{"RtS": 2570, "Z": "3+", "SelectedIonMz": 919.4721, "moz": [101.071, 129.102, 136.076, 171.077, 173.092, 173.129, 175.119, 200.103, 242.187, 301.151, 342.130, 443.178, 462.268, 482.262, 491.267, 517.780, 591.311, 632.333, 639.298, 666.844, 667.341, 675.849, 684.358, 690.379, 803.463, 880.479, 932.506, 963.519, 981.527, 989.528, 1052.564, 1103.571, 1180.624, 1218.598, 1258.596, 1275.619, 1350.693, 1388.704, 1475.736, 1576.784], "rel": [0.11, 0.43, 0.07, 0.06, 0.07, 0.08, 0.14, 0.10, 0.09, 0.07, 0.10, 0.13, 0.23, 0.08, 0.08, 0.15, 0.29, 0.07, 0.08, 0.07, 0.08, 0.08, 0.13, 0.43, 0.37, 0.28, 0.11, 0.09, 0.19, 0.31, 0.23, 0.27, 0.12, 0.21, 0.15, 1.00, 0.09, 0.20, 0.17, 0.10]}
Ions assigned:
101.071,Q immonium
173.092,int(TA)
175.119,y1+
200.103,int(AQ)
242.187,b2+
301.151,int(TAQ)
342.130,int(PED)
443.178,int(PEDT)
462.268,y4+
482.262,b9-H2O++
491.267,b9++
517.780,b10-H2O++
591.311,y5+
632.333,b12-H2O++
639.298,int(PEDTPV)
675.849,b13-H2O++
684.358,b6+
690.379,y6+
803.463,y7+
880.479,b8+
932.506,y8+
963.519,b9-H2O+
981.527,b9+
989.528,y9+
1052.564,b10+
1103.571,y10+
1180.624,b11+
1218.598,y11+
1258.596,y12-NH3+
1275.619,y12+
1350.693,b13-H2O+
1388.704,y13+
1475.736,y14+
1576.784,y15+
Proposed sequence: KLPEDTPVTAQTSIGDNGEIVESTVR, 0.99
Mods: none
Formula: C116H194N32O45
Theoretical neutral mass: 2755.3876 Da
Intensity explained: 89%
Bonds covered: 18 of 25
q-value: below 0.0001
Observed mass: 2755.394 Da
Order not shown by the fragments: K1-L2, P3-T6, P7-V8, S23-V25

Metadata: Protein digestion was performed with trypsin. Fragmentation by HCD.